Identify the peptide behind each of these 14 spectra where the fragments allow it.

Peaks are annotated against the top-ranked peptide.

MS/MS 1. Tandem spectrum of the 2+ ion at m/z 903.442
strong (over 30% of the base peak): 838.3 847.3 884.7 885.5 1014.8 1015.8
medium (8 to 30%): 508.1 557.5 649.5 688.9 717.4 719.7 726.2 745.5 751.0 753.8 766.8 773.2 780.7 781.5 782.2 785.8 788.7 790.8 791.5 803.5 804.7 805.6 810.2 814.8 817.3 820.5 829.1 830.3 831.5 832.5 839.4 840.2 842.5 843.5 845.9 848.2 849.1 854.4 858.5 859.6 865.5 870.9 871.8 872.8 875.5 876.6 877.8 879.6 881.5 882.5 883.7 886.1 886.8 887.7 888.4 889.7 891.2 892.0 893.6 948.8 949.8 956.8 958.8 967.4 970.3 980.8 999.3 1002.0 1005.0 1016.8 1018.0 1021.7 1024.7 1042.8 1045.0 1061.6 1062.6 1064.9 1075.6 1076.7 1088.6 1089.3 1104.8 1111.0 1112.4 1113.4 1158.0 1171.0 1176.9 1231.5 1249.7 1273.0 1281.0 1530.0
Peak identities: 557.5 = y(5), 1061.6 = y(9), 745.5 = b(7), 858.5 = b(8), 1231.5 = b(11)-H2O, 717.4 = a(7), 859.6 = b(8) isotope, 1062.6 = y(9) isotope
Best match: [-17.0265]-QQEFGGDLYNNPSIIK
Probability correct: 0.90
Alternative assignments: -
Calculated mass: 1804.8632 Da
Backbone bonds with an ion: 3 of 15

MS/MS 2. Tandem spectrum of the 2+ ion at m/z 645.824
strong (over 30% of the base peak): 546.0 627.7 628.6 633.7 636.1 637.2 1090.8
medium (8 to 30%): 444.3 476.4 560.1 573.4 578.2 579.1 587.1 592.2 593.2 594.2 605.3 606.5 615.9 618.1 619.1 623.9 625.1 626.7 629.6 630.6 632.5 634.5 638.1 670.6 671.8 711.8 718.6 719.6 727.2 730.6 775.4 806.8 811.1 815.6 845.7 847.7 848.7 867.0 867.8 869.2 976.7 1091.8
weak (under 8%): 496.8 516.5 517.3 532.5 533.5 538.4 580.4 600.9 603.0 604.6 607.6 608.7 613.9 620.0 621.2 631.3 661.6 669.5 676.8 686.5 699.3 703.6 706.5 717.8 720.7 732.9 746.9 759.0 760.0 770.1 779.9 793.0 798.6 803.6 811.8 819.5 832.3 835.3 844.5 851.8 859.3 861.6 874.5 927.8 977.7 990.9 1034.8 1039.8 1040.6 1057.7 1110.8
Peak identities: 476.4 = y(4), 605.3 = y(5), 718.6 = y(6), 847.7 = y(7), 976.7 = y(8), 1090.8 = y(9), 546.0 = y(9) 2+, 444.3 = b(4), 573.4 = b(5), 686.5 = b(6), 815.6 = b(7), 1057.7 = b(9), 669.5 = b(6)-NH3, 1040.6 = b(9)-NH3, 637.2 = precursor-H2O 2+, 719.6 = y(6) isotope, 848.7 = y(7) isotope, 977.7 = y(8) isotope, 1091.8 = y(9) isotope
Best match: SLNEEIEELSK
Probability correct: 0.99
Alternative assignments: -
Calculated mass: 1289.6351 Da
Backbone bonds with an ion: 7 of 10

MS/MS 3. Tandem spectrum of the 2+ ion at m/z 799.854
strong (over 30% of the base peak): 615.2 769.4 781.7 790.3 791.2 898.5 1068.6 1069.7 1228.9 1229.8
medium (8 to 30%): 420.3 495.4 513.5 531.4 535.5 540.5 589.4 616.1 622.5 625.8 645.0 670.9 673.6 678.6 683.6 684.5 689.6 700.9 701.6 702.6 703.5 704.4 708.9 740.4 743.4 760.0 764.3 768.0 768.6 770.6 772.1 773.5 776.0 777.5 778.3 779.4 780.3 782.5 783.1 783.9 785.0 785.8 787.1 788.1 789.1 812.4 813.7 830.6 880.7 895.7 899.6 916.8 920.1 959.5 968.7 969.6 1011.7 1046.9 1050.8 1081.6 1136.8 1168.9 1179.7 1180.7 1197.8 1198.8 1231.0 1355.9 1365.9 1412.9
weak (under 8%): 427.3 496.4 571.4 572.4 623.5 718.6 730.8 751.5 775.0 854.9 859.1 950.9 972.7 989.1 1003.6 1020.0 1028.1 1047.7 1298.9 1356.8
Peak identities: 420.3 = y(4), 622.5 = y(6), 769.4 = y(7), 898.5 = y(8), 1011.7 = y(9), 1068.6 = y(10), 1197.8 = y(11), 678.6 = y(13) 2+, 531.4 = b(5), 830.6 = b(8), 1179.7 = b(11), 751.5 = y(7)-H2O, 571.4 = b(6)-NH3, 959.5 = b(9)-H2O, 791.2 = precursor-H2O 2+, 623.5 = y(6) isotope, 770.6 = y(7) isotope, 899.6 = y(8) isotope, 1069.7 = y(10) isotope, 1180.7 = b(11) isotope, 1198.8 = y(11) isotope
Best match: WGGTEGIEFSDGESK
Probability correct: 0.99
Alternative assignments: -
Calculated mass: 1597.6896 Da
Backbone bonds with an ion: 8 of 14

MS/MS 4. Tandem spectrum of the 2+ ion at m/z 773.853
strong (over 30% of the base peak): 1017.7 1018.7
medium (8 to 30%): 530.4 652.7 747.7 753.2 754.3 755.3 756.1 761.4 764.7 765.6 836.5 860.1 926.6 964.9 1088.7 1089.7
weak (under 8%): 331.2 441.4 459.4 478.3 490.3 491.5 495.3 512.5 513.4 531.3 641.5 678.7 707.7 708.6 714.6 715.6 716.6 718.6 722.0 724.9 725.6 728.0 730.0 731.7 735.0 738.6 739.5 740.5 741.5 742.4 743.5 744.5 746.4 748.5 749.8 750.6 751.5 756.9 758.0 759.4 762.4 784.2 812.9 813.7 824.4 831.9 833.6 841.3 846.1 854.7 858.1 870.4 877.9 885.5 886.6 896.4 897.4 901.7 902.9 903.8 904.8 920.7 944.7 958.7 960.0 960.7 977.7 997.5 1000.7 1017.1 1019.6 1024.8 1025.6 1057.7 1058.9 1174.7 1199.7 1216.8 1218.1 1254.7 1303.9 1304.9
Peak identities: 490.3 = y(4), 718.6 = y(6), 833.6 = y(7), 920.7 = y(8), 1017.7 = y(9), 1088.7 = y(10), 1216.8 = y(11), 1303.9 = y(12), 652.7 = y(12) 2+, 331.2 = b(3), 459.4 = b(4), 530.4 = b(5), 714.6 = b(7), 944.7 = b(9), 1057.7 = b(10), 1000.7 = y(9)-NH3, 441.4 = b(4)-H2O, 512.5 = b(5)-H2O, 926.6 = b(9)-H2O, 1254.7 = b(12)-H2O, 531.3 = b(5) isotope, 1018.7 = y(9) isotope, 1058.9 = b(10) isotope, 1089.7 = y(10) isotope, 1304.9 = y(12) isotope
Best match: NESQAPSDDISQQK
Probability correct: 0.99
Alternative assignments: -
Calculated mass: 1545.6907 Da
Backbone bonds with an ion: 9 of 13

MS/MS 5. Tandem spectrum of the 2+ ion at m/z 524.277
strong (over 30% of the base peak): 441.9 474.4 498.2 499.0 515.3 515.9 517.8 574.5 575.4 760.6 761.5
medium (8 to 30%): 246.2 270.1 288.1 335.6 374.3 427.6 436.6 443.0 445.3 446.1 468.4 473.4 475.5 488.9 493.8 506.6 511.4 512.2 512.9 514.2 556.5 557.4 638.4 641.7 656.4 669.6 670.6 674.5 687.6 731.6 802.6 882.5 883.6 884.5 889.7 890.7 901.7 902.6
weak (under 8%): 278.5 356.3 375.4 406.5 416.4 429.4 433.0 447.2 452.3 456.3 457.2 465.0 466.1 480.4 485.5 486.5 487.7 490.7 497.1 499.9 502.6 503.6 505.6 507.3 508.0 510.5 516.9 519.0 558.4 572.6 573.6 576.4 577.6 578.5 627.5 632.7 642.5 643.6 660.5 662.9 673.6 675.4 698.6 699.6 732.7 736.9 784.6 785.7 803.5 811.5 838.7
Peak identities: 246.2 = y(2), 374.3 = y(3), 473.4 = y(4), 574.5 = y(5), 760.6 = y(6), 889.7 = y(7), 488.9 = y(8) 2+, 474.4 = b(4), 674.5 = b(6), 802.6 = b(7), 901.7 = b(8), 356.3 = y(3)-H2O, 556.5 = y(5)-H2O, 656.4 = b(6)-H2O, 883.6 = b(8)-H2O, 288.1 = b(3) or y(5) 2+, 515.3 = precursor-H2O 2+, 375.4 = y(3) isotope, 475.5 = b(4) isotope, 675.4 = b(6) isotope, 761.5 = y(6) isotope, 803.5 = b(7) isotope, 890.7 = y(7) isotope, 902.6 = b(8) isotope
Best match: ASEWTVQVK
Probability correct: 0.99
Alternative assignments: -
Calculated mass: 1046.5397 Da
Backbone bonds with an ion: 8 of 8

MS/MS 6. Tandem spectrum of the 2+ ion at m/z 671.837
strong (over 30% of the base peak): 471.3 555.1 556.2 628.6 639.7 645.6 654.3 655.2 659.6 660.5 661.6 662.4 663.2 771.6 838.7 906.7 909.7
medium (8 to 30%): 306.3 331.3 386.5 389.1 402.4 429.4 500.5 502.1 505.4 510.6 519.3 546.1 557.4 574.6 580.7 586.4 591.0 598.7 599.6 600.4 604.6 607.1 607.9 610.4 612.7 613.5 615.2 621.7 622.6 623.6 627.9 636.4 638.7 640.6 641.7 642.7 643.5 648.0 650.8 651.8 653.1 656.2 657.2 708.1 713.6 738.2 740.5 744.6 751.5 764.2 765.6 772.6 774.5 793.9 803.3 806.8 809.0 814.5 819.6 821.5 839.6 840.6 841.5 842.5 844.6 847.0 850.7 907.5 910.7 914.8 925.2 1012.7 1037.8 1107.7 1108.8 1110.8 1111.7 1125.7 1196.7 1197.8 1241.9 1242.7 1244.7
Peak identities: 331.3 = y(3), 402.4 = y(4), 751.5 = y(7), 838.7 = y(8), 909.7 = y(9), 555.1 = y(11) 2+, 628.6 = y(12) 2+, 306.3 = b(3), 505.4 = b(5), 663.2 = precursor-H2O 2+, 839.6 = y(8) isotope, 910.7 = y(9) isotope
Best match: SFAQASM[+15.9949]TTALAK
Probability correct: 0.99
Alternative assignments: -
Calculated mass: 1341.6599 Da
Backbone bonds with an ion: 8 of 12

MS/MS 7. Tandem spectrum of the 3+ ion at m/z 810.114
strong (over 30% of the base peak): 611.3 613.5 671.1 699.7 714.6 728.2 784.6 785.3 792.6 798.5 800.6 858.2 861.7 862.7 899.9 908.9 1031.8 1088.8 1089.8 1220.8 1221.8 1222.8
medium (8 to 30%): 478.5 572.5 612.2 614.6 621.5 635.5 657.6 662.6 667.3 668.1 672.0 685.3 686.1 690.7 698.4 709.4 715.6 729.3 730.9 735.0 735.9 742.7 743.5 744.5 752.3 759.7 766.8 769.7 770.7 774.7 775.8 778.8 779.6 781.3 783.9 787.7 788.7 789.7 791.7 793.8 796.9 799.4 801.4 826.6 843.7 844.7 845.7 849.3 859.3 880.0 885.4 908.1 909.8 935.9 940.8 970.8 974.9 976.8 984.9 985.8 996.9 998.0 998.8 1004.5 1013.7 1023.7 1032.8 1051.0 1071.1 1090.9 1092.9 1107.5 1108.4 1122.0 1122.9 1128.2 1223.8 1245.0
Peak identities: 613.5 = y(5), 714.6 = y(6), 861.7 = y(7), 1031.8 = y(9), 1088.8 = y(10), 621.5 = b(12) 2+, 671.1 = b(13) 2+, 699.7 = b(14) 2+, 728.2 = b(15) 2+, 784.6 = b(16) 2+, 908.9 = b(18) 2+, 843.7 = y(7)-H2O, 614.6 = y(5) isotope, 715.6 = y(6) isotope, 862.7 = y(7) isotope, 1032.8 = y(9) isotope, 1089.8 = y(10) isotope
Best match: QVKPDM[+15.9949]LVGLSGVGGIFTPEVLR
Probability correct: 0.99
Alternative assignments: -
Calculated mass: 2427.3196 Da
Backbone bonds with an ion: 7 of 22

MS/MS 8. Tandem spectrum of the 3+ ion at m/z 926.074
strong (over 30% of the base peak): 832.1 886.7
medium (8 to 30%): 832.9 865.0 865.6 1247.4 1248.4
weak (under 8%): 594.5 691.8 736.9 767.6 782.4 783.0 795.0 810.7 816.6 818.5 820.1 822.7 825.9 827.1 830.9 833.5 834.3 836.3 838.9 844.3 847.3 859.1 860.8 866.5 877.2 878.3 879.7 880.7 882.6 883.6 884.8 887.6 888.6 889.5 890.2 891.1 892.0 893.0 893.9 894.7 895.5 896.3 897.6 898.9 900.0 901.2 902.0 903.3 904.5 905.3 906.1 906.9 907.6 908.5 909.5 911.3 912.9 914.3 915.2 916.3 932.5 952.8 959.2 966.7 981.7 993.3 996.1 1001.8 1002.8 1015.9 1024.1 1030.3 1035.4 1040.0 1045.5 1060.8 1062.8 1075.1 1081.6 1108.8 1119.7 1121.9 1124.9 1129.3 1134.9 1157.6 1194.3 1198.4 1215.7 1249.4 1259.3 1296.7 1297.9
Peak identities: 905.3 = y(8), 782.4 = y(14) 2+, 1247.4 = y(23) 2+, 832.1 = y(23) 3+, 865.0 = y(24) 3+
Best match: LAVPEM[+15.9949]ESGAPDSM[+15.9949]HATDATVDDTQR
Probability correct: 0.90
Alternative assignments: -
Calculated mass: 2775.1964 Da
Backbone bonds with an ion: 4 of 25

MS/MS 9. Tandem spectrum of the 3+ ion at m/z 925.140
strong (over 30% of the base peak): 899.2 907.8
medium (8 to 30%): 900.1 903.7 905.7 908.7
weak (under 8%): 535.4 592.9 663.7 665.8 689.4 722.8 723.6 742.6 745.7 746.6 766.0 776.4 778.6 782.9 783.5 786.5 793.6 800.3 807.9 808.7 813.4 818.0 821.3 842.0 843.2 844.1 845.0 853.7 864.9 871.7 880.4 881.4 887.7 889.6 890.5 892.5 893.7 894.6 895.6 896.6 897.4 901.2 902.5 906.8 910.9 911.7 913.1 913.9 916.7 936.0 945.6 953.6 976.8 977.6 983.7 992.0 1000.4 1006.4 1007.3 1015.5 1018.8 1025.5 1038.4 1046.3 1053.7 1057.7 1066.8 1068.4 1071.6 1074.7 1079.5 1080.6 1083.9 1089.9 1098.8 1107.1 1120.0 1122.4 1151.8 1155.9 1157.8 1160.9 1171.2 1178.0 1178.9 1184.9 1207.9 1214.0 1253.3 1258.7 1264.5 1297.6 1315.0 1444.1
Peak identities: 535.4 = y(5), 905.7 = y(8), 976.8 = y(9), 1089.9 = y(10), 1160.9 = y(11), 899.2 = b(18) 2+, 906.8 = y(8) isotope
Best match: DLISDSNPM[+15.9949]VVANAVAALAEIQEGTTK
Probability correct: 0.90
Alternative assignments: -
Calculated mass: 2772.3851 Da
Backbone bonds with an ion: 5 of 26

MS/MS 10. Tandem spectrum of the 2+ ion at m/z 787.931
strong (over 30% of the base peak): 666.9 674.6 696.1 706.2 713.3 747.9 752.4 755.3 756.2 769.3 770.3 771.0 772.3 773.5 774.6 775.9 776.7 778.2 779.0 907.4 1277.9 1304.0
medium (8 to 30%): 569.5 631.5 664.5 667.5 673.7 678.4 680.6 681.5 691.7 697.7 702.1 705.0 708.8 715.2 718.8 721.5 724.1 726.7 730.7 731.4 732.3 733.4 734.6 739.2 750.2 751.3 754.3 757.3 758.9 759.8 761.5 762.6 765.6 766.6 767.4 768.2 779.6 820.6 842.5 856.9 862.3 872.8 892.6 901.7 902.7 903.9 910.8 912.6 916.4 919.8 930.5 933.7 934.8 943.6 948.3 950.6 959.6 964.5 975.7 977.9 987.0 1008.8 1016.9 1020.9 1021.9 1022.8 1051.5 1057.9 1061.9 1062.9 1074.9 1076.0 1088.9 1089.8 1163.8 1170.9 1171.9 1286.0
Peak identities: 773.5 = y(7), 1016.9 = y(10), 1163.8 = y(11), 1277.9 = y(13), 696.1 = y(14) 2+, 674.6 = y(6) or b(7), 901.7 = y(9) or b(10), 779.0 = precursor-H2O 2+
Best match: LALGGM[+15.9949]DGAVSVIEVK
Probability correct: 0.55
Alternative assignments: VLSDVQLNGYTIPR (0.05)
The evidence is split between these peptides.

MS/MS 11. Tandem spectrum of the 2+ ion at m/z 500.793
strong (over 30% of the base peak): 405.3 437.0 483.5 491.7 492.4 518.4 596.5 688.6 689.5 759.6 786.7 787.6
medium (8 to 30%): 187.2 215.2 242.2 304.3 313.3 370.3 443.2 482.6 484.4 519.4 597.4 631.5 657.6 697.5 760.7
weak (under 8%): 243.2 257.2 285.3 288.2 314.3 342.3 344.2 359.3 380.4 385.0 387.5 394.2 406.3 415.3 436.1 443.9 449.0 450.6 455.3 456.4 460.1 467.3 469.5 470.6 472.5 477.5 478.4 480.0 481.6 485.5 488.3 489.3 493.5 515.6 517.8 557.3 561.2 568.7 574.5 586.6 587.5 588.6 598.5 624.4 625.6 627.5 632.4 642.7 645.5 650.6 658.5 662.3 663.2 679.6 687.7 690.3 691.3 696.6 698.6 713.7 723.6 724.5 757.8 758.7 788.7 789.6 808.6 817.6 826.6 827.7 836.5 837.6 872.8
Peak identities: 304.3 = y(2), 405.3 = y(3), 518.4 = y(4), 631.5 = y(5), 688.6 = y(6), 759.6 = y(7), 437.0 = y(8) 2+, 242.2 = b(3), 313.3 = b(4), 370.3 = b(5), 483.5 = b(6), 596.5 = b(7), 697.5 = b(8), 826.6 = b(9), 679.6 = b(8)-H2O, 808.6 = b(9)-H2O, 491.7 = precursor-H2O 2+, 406.3 = y(3) isotope, 484.4 = b(6) isotope, 519.4 = y(4) isotope, 597.4 = b(7) isotope, 632.4 = y(5) isotope, 689.5 = y(6) isotope, 698.6 = b(8) isotope, 760.7 = y(7) isotope, 827.7 = b(9) isotope
Best match: GAIAGIITER
Probability correct: 0.99
Alternative assignments: -
Calculated mass: 999.5713 Da
Backbone bonds with an ion: 8 of 9

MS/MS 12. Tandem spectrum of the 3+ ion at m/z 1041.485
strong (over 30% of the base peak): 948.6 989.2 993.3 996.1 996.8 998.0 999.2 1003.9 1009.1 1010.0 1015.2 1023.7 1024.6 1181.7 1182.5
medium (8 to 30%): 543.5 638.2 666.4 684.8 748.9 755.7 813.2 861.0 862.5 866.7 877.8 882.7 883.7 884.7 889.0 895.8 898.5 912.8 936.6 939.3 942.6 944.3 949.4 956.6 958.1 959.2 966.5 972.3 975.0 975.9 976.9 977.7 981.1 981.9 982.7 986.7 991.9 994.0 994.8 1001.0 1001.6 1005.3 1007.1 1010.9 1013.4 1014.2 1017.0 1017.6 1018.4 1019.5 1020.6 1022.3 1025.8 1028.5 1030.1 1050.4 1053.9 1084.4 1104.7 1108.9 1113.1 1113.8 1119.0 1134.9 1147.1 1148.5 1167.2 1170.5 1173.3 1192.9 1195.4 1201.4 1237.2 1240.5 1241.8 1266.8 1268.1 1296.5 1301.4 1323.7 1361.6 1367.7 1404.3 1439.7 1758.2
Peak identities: 1266.8 = y(11), 1367.7 = y(12), 813.2 = y(14) 2+, 1113.1 = y(19) 2+, 1181.7 = y(20) 2+, 989.2 = y(26) 3+, 898.5 = b(9), 1240.5 = b(12)
Best match: ASSASEDIHENVEEEQTNVAVQHEVSQR
Probability correct: 0.90
Alternative assignments: -
Calculated mass: 3121.4184 Da
Backbone bonds with an ion: 7 of 27

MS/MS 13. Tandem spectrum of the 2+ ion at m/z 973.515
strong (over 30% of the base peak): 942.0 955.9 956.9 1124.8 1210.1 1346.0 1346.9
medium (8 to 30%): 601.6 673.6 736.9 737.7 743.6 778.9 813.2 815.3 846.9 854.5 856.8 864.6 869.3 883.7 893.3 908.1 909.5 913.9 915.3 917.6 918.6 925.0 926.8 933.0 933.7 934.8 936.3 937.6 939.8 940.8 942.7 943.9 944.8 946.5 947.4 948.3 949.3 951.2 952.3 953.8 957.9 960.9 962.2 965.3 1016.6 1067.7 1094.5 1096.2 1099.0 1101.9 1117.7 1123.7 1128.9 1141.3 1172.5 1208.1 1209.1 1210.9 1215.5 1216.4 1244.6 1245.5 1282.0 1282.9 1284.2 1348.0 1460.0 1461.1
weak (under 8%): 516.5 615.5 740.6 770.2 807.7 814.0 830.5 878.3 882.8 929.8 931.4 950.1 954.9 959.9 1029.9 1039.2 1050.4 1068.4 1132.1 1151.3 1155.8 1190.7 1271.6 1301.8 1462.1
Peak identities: 516.5 = y(4), 615.5 = y(5), 743.6 = y(6), 856.8 = y(7), 1117.7 = y(9), 1346.0 = y(11), 673.6 = y(11) 2+, 1460.0 = y(12), 601.6 = b(5), 1346.9 = y(11) isotope, 1461.1 = y(12) isotope
Best match: LPYLNPMNM[+15.9949]LQVEVLR
Probability correct: 0.80
Alternative assignments: LPYLNPM[+15.9949]NMLQVEVLR (0.10)
The site of the modification is ambiguous.

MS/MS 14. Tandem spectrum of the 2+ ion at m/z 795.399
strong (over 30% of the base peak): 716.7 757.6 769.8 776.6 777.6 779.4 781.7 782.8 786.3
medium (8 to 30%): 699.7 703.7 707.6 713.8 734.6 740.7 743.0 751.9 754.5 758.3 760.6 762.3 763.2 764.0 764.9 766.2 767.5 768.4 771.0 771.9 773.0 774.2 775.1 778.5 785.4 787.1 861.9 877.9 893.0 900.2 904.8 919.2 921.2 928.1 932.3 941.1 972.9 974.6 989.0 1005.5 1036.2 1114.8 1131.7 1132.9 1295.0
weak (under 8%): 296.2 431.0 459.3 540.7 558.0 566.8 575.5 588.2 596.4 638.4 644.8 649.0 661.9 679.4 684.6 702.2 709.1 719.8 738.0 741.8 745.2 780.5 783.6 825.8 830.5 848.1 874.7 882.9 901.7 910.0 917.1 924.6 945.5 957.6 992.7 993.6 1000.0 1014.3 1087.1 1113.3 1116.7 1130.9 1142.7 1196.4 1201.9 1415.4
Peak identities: 575.5 = y(5), 760.6 = y(7), 1131.7 = y(10), 716.7 = y(12) 2+, 751.9 = y(13) 2+, 296.2 = b(3), 588.2 = b(5), 830.5 = b(7), 786.3 = precursor-H2O 2+, 1132.9 = y(10) isotope
Best match: SAHYEELANVSNKK
Probability correct: 0.99
Alternative assignments: -
Calculated mass: 1588.7845 Da
Backbone bonds with an ion: 7 of 13

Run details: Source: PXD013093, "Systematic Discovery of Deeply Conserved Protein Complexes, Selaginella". This sample is of Selaginella moellendorffii origin. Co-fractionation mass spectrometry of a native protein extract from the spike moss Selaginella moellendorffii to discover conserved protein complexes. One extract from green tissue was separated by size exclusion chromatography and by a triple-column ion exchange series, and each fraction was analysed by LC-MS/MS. Protein cleavage by trypsin. The instrument used was Orbitrap Fusion Lumos. MS2 resolution: low (0.5 m/z tolerance).